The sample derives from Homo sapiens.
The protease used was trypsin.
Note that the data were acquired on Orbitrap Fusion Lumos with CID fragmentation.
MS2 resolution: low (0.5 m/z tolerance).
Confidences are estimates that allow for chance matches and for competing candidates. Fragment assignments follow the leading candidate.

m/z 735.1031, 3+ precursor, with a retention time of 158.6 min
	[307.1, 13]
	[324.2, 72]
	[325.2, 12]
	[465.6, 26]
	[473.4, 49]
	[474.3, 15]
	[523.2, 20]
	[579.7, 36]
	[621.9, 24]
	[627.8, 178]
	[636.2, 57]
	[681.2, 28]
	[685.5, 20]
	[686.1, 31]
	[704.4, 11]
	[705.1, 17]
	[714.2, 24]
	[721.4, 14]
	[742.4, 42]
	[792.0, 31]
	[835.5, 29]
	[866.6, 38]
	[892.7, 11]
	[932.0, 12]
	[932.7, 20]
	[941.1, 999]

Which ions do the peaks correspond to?
473.4 y2 | 465.6 y4 2+ | 579.7 y6 2+ | 636.2 y7 2+ | 742.4 y9 2+ | 835.5 y11 2+ | 627.8 y13 3+ | 324.2 b2 | 721.4 b6 | 474.3 y2 isotope

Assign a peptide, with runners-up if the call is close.
YC[Carbamidomethyl]PNSVLVIIDVK[TMT6plex]PK[TMT6plex], probability 99%